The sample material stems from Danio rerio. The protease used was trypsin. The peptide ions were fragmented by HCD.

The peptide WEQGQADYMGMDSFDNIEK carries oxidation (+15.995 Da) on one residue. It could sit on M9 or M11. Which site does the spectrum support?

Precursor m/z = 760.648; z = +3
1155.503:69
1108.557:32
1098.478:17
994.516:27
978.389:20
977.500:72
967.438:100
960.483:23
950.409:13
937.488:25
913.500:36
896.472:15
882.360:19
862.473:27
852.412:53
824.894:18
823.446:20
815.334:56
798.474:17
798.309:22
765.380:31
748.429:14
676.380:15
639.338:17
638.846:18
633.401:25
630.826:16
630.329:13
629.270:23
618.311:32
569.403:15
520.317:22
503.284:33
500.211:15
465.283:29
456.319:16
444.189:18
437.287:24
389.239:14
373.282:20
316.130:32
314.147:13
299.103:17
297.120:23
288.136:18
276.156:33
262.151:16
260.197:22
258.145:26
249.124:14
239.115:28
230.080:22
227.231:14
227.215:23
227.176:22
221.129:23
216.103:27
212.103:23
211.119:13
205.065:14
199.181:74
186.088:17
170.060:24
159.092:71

Modification at M9 explains y9 at 1098.478 and y10 at 1155.503; modification at M11 does not. The position is M9, as in WEQGQADYM[Oxidation]GMDSFDNIEK.

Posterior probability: 99%
Identified fragments: 276.156 -> y2, 389.239 -> y3, 503.284 -> y4, 618.311 -> y5, 765.380 -> y6, 852.412 -> y7, 967.438 -> y8, 1098.478 -> y9, 1155.503 -> y10, 316.130 -> b2, 444.189 -> b3, 629.270 -> b5, 815.334 -> b7, 978.389 -> b8, 258.145 -> y2-H2O, 950.409 -> y8-NH3, 798.309 -> b7-NH3, 288.136 -> a2, 186.088 -> QG internal, 205.065 -> M[Oxidation]G internal, 314.147 -> QGQ internal, 159.092 -> imm. W